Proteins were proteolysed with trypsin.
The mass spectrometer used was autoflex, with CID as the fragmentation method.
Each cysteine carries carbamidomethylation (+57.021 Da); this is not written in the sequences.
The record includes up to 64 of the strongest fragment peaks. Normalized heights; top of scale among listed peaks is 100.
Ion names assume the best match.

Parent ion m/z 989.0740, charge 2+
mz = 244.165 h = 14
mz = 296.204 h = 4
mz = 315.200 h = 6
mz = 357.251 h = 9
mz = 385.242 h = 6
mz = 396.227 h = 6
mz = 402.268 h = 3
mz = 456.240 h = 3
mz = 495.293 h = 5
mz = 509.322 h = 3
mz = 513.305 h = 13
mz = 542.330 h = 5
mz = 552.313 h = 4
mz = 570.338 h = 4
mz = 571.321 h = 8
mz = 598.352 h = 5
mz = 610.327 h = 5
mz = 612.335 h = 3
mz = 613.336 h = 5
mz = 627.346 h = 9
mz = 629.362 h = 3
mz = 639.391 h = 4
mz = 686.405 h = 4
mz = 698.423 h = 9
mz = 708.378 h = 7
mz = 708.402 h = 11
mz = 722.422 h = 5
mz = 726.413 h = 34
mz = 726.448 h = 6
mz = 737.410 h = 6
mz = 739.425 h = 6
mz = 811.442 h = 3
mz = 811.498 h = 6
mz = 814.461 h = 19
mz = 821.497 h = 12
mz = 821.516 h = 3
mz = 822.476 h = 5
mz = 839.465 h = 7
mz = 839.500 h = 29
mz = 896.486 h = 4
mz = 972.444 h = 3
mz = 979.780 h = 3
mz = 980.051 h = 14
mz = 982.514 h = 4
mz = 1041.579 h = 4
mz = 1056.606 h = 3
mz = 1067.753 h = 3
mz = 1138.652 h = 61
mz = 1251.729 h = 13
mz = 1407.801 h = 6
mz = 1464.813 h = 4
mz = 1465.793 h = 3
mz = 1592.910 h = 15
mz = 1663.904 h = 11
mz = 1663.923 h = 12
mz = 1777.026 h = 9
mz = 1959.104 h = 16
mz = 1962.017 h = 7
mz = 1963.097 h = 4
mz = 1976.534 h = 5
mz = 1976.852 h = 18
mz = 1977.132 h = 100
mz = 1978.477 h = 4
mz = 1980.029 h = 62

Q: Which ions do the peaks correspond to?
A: y2 +PK at 244.165, y3 +L at 357.251, y6 +SEL at 686.405, y7 +Q at 814.461, y9 +NI at 1041.579, y10 +P at 1138.652, y11 +L at 1251.729, y13 +GV at 1407.801, y15 +QG at 1592.910, y16 +A at 1663.923, y17 +I at 1777.026, b4 at 385.242, b5 +Q at 513.305, b7 +GG at 627.346, b8 +V at 726.413, b9 +L at 839.500, b5-H2O at 495.293, b6-H2O at 552.313, b7-NH3 at 610.327, b8-H2O at 708.402, b9-H2O at 821.497, b9-NH3 at 822.476, a8 at 698.423, a9 at 811.498, precursor-H2O 2+ at 980.051, precursor at 1977.132

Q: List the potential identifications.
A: VTIAQGGVLPNIQSELLPK (prob. 0.99)

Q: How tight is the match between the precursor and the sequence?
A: The calculated m/z equals 989.0726; accordingly, the error equals +1.4 ppm.

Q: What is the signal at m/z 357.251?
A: You are looking at y3 at m/z 357.251, which corresponds to the last 3 residues (LPK), charge 1+.